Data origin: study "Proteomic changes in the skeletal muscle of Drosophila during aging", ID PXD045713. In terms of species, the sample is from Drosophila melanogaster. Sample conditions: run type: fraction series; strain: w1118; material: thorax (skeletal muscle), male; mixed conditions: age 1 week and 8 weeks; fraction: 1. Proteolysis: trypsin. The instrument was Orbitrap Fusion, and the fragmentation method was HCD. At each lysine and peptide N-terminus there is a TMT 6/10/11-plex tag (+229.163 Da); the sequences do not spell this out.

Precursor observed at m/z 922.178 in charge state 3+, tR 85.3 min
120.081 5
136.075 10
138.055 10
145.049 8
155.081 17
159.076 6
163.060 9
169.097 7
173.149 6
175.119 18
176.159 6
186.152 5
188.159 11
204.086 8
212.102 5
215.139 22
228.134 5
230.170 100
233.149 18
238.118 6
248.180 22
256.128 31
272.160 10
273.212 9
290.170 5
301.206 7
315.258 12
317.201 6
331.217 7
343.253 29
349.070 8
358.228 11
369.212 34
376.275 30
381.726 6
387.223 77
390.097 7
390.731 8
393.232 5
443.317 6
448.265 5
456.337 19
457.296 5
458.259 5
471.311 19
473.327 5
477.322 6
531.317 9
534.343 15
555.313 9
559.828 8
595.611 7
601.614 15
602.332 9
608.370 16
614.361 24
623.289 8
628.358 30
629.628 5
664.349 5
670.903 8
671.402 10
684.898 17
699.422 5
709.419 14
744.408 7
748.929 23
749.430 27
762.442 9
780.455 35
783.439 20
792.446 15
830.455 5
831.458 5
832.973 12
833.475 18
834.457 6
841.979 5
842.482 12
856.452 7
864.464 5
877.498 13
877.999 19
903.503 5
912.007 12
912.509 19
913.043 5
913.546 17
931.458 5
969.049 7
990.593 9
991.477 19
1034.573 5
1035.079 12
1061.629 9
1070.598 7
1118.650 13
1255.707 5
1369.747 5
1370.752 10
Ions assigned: 233.15 = y2 +TL, 290.17 = y3 +G, 387.22 = y4 +P, 458.26 = y5 +A, 555.31 = y6 +P, 358.23 = b2 +GA, 471.31 = b3 +I, 608.37 = b4 +H, 709.42 = b5 +T, 780.46 = b6 +A, 390.73 = b6 2+, 990.59 = b8 +PL, 1061.63 = b9 +A, 531.32 = b9 2+, 1118.65 = b10 +G, 559.83 = b10 2+, 1255.71 = b11 +H, 628.36 = b11 2+, 684.90 = b12 2+ +I, 748.93 = b13 2+ +Q, 792.45 = b14 2+ +S, 841.98 = b15 2+ +V, 1034.57 = b19 2+, 215.14 = y2-H2O, 272.16 = y3-H2O, 369.21 = y4-H2O, 762.44 = b6-H2O, 381.73 = b6-H2O 2+, 783.44 = b14-H2O 2+, 832.97 = b15-H2O 2+, 912.01 = b17-H2O 2+, 969.05 = b18-NH3 2+, 443.32 = a3, 155.08 = internal PG, 159.08 = internal AS, 169.10 = internal AP, 228.13 = internal IN, 238.12 = internal PGT-H2O, 256.13 = internal PGT, 230.17 = intact tag, 749.43 = b13 2+ isotope, 833.48 = b15-H2O 2+ isotope, 912.51 = b17-H2O 2+ isotope, 1035.08 = b19 2+ isotope
Sequence: GAIHTAPLAGHIQSVASINAAPAPGTL (confidence 0.99)
Monoisotopic mass: 2763.5235 Da
Backbone bonds with an ion: 19 of 26
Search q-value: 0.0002
Protein match: Adult cuticle protein 1 (Acp1, Q26416)
Location: 109-135
Organism: Drosophila melanogaster
Observed mass: 2763.512 Da
Order not shown by the fragments: G1-A2, P7-L8, A16-N19, T26-L27